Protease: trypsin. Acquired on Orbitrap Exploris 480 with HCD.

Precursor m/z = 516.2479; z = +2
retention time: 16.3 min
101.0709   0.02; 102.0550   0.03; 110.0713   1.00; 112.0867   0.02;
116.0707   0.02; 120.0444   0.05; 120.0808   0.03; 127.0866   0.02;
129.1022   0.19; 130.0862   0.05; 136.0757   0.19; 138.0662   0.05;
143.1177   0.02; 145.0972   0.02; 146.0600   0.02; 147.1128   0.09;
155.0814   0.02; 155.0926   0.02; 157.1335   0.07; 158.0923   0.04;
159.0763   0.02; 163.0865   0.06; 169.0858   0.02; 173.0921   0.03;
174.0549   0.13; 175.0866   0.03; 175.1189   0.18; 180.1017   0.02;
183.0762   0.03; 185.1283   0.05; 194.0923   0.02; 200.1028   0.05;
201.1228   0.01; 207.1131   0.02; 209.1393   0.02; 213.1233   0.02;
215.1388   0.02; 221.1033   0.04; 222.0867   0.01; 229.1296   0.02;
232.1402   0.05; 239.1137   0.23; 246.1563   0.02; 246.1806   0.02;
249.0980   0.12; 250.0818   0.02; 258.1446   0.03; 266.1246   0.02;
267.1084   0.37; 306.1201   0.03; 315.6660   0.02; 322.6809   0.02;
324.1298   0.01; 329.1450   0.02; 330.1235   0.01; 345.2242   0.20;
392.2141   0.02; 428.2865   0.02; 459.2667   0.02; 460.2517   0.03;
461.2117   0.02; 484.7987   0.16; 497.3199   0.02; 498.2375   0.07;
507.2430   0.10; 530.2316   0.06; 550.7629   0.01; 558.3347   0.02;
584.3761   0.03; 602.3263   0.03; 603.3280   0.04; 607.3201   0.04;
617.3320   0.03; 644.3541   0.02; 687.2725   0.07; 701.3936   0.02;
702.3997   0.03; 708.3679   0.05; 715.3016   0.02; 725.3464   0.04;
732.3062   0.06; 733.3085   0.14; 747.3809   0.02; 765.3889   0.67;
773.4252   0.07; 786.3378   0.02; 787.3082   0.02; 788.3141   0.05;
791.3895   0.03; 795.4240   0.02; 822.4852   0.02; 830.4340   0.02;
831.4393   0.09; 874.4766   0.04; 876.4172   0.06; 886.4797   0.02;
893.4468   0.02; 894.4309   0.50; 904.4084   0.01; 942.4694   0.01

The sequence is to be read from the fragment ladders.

The precursor ion at m/z 516.2479 carries charge 2+, so its neutral mass is 1030.481 Da.

Reading from the C-terminal end, the y series starts at water plus a proton (19.018):
y1 175.1189: +156.1011 = R
y2 246.1563: +71.0374 = A
y3 345.2242: +99.0679 = V
y4 460.2517: +115.0275 = D
y5 607.3201: +147.0684 = F
y6 708.3679: +101.0478 = T
y7 765.3889: +57.0210 = G
y8 894.4309: +129.0420 = possibly E
From: last y ion; to: whole peptide (MH+); difference: 137.06 = H

b series, reading in from the N-terminus, initial value a proton (1.007):
b2 267.1084: +266.1011 = a gap consistent with E + H
b3 324.1298: +57.0214 = G
b(n) 687.2725: +363.1427 = residues not identified by this step
b(n) 786.3378: +99.0653 = V
The last b ion falls 227.14 short of MH+ minus water, which corresponds to a gap consistent with A + R, or L/I + N, or Q + V

Combined: H(129.0420 Da)GTFDVAR. These steps give only the mass of each gap.

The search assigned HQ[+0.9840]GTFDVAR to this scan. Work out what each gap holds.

Q[+0.9840] weighs 129.043, for the gap of 129.0420.
Calculated mass 1030.483 Da; observed 1030.481 Da.

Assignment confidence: 0.99
Fragment annotation: {"110.0713": "Imm-H", "112.0867": "Imm-R-NH3", "120.0808": "Imm-F", "158.0923": "y1-NH3", "159.0763": "GT internal", "175.1189": "y1", "229.1296": "y2-NH3", "239.1137": "a2", "246.1563": "y2", "249.0980": "b2-H2O", "250.0818": "b2-NH3", "267.1084": "b2", "306.1201": "b3-H2O", "324.1298": "b3", "345.2242": "y3", "460.2517": "y4", "507.2430": "p-H2O^2", "607.3201": "y5", "687.2725": "b6", "708.3679": "y6", "747.3809": "y7-H2O", "765.3889": "y7", "786.3378": "b7", "876.4172": "y8-H2O", "894.4309": "y8"}